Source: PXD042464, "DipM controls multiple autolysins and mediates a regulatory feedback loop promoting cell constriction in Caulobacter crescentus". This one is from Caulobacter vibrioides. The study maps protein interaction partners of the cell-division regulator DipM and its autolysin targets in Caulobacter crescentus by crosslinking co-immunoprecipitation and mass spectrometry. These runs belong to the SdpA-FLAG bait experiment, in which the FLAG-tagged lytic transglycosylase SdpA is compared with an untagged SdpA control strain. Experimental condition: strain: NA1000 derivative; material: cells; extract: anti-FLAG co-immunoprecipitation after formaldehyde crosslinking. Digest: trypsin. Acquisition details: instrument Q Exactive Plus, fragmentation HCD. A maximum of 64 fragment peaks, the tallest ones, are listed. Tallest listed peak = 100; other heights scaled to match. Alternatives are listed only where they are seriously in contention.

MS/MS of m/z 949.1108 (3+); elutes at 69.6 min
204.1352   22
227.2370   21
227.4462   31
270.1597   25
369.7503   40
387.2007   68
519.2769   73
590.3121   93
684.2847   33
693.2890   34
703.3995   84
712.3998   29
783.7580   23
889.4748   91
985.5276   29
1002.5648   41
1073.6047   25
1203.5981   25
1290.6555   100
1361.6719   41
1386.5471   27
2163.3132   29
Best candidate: AFSAMKEDTSMEGVAGC[Carbamidomethyl]ALWLASDLGK
Chance of being right: 0.90
Modifications: carbamidomethylation on C17
Calculated monoisotopic mass: 2844.3132 Da
Protein match: Enoyl-[acyl-carrier-protein] reductase [NADH] (fabI, A0A0H3CEH0)
Measured neutral mass: 2844.311 Da
Order not shown by the fragments: A1-G13, G16-C17, S23-L25, G26-K27
Fragment annotation:
204.1352   22 y2
227.2370   21 unassigned
227.4462   31 unassigned
270.1597   25 unassigned
369.7503   40 unassigned
387.2007   68 unassigned
519.2769   73 y5
590.3121   93 y6
684.2847   33 b13-H2O++
693.2890   34 b13++
703.3995   84 y7
712.3998   29 unassigned
783.7580   23 unassigned
889.4748   91 y8
985.5276   29 y9-NH3
1002.5648   41 y9
1073.6047   25 y10
1203.5981   25 unassigned
1290.6555   100 y12
1361.6719   41 y13
1386.5471   27 unassigned
2163.3132   29 unassigned